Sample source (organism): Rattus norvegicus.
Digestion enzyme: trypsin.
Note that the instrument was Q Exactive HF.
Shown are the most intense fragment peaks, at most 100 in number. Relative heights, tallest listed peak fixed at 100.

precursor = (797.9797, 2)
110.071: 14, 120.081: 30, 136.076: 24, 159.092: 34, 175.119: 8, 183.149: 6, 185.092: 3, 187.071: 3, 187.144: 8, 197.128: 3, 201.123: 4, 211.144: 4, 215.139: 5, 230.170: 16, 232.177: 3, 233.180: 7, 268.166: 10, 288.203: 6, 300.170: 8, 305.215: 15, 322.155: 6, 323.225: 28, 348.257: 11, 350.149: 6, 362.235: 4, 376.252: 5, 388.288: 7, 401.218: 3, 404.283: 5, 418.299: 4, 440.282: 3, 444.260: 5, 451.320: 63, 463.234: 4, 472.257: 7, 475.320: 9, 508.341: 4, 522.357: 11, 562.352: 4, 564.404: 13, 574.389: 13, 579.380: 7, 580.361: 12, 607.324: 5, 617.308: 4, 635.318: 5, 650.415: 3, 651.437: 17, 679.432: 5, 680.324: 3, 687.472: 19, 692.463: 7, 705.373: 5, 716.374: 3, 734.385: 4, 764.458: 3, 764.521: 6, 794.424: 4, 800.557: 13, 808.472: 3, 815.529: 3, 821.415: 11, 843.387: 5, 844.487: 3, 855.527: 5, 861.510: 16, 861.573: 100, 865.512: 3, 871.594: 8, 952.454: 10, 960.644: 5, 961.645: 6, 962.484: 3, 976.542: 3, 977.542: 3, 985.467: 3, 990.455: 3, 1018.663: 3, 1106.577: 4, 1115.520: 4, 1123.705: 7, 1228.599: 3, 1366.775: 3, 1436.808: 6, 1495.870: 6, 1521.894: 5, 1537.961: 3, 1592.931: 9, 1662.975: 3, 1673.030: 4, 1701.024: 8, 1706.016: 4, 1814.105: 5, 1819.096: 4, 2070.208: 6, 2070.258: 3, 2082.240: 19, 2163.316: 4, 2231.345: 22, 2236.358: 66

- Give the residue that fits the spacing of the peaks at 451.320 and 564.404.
  Between the peaks lies a gap of 113.084, matching leucine or isoleucine (L/I), for which the residue mass is 113.084.

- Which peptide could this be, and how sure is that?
  ATLWYVPLSLK[+304.2071]
Posterior probability: 99%
Next best: none found

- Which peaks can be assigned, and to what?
  451.32 y1
564.40 y2
651.44 y3
764.52 y4
861.57 y5
960.64 y6
1123.71 y7
562.35 y7 2+
472.26 b4
635.32 b5
734.39 b6
268.17 b3-H2O
617.31 b5-H2O
716.37 b6-H2O
444.26 a4
607.32 a5
401.22 internal-TLW
463.23 internal-LWY
136.08 Imm-Y
159.09 Imm-W
305.22 intact tag
961.65 y6 iso1

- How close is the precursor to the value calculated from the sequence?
  Computed m/z 797.9800, giving -0.4 ppm error.

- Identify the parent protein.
  Cytosolic acyl coenzyme A thioester hydrolase (Acot7, Q64559), residues 159 to 169.